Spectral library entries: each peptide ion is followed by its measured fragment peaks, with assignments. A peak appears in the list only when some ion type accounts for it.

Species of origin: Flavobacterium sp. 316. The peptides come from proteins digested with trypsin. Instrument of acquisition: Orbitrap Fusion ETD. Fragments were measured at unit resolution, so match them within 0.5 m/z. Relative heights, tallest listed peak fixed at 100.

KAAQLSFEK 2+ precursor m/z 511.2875
[120.2, 6.8] (immonium F);[129.1, 100.0] (y1-H2O);[147.1, 30.0] (y1);[182.2, 4.6] (b2-H2O);[183.2, 14.0] (b2-NH3);[200.2, 12.5] (b2);[258.2, 13.8] (y2-H2O);[271.1, 11.9] (b3);[276.2, 12.4] (y2);[312.2, 7.2] (y5^2)
[423.2, 13.2] (y3);[495.3, 4.4] (b5-NH3);[503.1, 8.8] (precursor-NH3^2);[582.3, 4.4] (b6-NH3);[599.5, 4.3] (b6);[623.5, 11.5] (y5);[624.4, 5.4] (y5 isotope);[746.5, 8.5] (b7);[751.4, 4.3] (y6);[822.5, 26.9] (y7)
[823.5, 17.0] (y7 isotope);[893.4, 37.6] (y8);[894.5, 16.6] (y8 isotope)
Reliability: secure, 99%

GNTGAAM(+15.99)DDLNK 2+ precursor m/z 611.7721
[129.1, 100.0] (y1-H2O);[147.1, 52.5] (y1);[154.1, 12.0] (b2-H2O);[172.1, 48.5] (b2);[243.2, 11.7] (y2-H2O);[244.1, 20.0] (y2-NH3);[261.2, 48.0] (y2);[273.2, 13.6] (b3);[312.2, 11.2] (b4-H2O);[357.2, 15.8] (y3-NH3)
[374.3, 26.1] (y3);[489.3, 27.2] (y4);[604.3, 32.5] (y5);[605.4, 12.0] (y5 isotope);[893.5, 23.3] (y8);[950.4, 36.3] (y9);[951.5, 18.2] (y9 isotope)
Reliability: secure, 99%

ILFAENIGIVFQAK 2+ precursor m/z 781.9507
[120.2, 32.4] (immonium F);[129.2, 38.0] (y1-H2O);[199.1, 100.0] (a2);[227.2, 84.3] (b2);[328.2, 34.8] (y3-H2O);[346.2, 21.1] (y3 or a3);[374.3, 32.6] (b3);[417.3, 28.2] (a4);[445.2, 18.9] (b4);[592.3, 52.1] (y5)
[688.4, 19.2] (b6 or y6-NH3);[762.4, 66.7] (y7);[763.5, 34.7] (y7 isotope);[875.4, 29.0] (y8);[989.7, 20.3] (y9);[1118.6, 18.8] (y10)
Reliability: secure, 99%